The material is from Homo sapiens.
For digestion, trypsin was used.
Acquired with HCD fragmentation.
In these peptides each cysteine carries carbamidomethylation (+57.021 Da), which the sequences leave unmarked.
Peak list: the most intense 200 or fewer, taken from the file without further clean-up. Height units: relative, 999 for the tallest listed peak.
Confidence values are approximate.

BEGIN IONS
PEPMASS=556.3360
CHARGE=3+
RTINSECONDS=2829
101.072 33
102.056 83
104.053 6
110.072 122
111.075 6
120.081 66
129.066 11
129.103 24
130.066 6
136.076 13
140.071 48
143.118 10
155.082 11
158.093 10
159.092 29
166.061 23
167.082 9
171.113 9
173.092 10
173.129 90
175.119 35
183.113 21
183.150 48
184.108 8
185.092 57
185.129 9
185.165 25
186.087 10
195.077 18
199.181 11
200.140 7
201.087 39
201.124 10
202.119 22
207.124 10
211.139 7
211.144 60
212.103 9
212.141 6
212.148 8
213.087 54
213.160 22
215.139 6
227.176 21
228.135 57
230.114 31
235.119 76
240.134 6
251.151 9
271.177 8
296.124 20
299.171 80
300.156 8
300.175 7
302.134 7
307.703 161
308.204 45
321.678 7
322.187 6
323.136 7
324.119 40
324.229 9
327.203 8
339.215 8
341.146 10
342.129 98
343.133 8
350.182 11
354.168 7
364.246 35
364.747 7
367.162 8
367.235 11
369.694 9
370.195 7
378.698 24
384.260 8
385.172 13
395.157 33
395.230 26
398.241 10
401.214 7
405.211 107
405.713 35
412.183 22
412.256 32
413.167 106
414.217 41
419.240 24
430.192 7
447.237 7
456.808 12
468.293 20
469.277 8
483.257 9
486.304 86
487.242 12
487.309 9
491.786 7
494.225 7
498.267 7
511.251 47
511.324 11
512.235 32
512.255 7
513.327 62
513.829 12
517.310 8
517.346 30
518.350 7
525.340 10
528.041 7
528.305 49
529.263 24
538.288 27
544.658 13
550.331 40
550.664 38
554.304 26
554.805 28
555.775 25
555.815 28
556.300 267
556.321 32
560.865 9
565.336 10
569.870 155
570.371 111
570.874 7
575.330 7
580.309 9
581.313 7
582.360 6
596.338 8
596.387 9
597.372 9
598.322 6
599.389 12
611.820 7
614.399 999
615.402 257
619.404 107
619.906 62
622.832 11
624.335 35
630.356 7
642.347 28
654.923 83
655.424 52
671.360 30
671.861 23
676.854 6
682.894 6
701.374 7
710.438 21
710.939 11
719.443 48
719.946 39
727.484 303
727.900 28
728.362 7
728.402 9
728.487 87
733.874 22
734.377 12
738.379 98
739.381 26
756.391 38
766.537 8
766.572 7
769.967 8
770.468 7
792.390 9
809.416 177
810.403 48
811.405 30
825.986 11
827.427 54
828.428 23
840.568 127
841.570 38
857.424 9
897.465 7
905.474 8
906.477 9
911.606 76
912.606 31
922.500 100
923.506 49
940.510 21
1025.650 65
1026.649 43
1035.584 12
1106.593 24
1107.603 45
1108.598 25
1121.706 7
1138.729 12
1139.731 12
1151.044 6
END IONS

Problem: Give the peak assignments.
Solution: y4 at 517.35, y5 +P at 614.40, y5²⁺ at 307.70, y6 +L at 727.48, y6²⁺ at 364.25, y7 +L at 840.57, y8 +A at 911.61, y9 +N at 1025.65, y9²⁺ at 513.33, y10 +L at 1138.73, y10²⁺ at 569.87, y11²⁺ +V at 619.40, y12²⁺ +A at 654.92, y13²⁺ +E at 719.44, y14²⁺ +T at 769.97, b2 +QT at 230.11, b4 +EA at 430.19, b5 +V at 529.26, b6 +L at 642.35, b7 +N at 756.39, b8 +A at 827.43, b9 +L at 940.51, y1-H2O at 129.10, y3-NH3²⁺ at 200.14, y5-H2O at 596.39, y5-NH3 at 597.37, y10-NH3 at 1121.71, y10-H2O²⁺ at 560.87, y13-H2O²⁺ at 710.44, b2-H2O at 212.10, b2-NH3 at 213.09, b3-H2O at 341.15, b3-NH3 at 342.13, b4-H2O at 412.18, b4-NH3 at 413.17, b5-H2O at 511.25, b5-NH3 at 512.24, b6-H2O at 624.34, b7-H2O at 738.38, b8-H2O at 809.42, b8-NH3 at 810.40, b9-H2O at 922.50, b10-H2O at 1035.58, a1 at 101.07, a2 at 202.12, precursor-H2O³⁺ at 550.33, internal-AV-CO at 143.12, internal-NA-CO at 158.09, internal-AV at 171.11, internal-EA-CO at 173.09, internal-LP-CO at 183.15, internal-AL at 185.13, internal-VL-CO at 185.17, internal-NA at 186.09, internal-LL-CO at 199.18, internal-EA at 201.09, internal-LP at 211.14, internal-VL at 213.16, internal-TL at 215.14, internal-LL at 227.18, internal-LN at 228.14, internal-LNA at 299.17, internal-EAV at 300.16, internal-TEA at 302.13, internal-LLP at 324.23, internal-VLN at 327.20, internal-AVLN at 398.24, internal-LNAL at 412.26, internal-PTLR at 468.29, E immonium at 102.06, internal-LP 13C at 212.15, internal-LNA 13C at 300.18, y5²⁺ 13C at 308.20, b3-NH3 13C at 343.13, y6²⁺ 13C at 364.75, b5-H2O 13C at 512.26, y9²⁺ 13C at 513.83, y4 13C at 518.35, precursor-H2O³⁺ 13C at 550.66, y10²⁺ 13C at 570.37, y10²⁺ 13C2 at 570.87, y5 13C at 615.40, y11²⁺ 13C at 619.91, y12²⁺ 13C at 655.42, y13-H2O²⁺ 13C at 710.94, y13²⁺ 13C at 719.95, b7-H2O 13C at 739.38, y14²⁺ 13C at 770.47, b8-NH3 13C at 811.41, b8 13C at 828.43, y7 13C at 841.57, y8 13C at 912.61, b9-H2O 13C at 923.51, y9 13C at 1026.65, y10 13C at 1139.73

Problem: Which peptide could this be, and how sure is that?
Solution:
1. QTEAVLNALLPTLRK | 99%

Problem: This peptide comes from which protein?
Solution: Kinesin-like protein KIF18A (KIF18A, Q8NI77), residues 568 to 582.

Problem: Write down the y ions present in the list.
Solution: y4, y5, y6, y7, y8, y9, y10, y11, y12, y13 and y14.

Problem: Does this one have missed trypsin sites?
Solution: 1, after R14.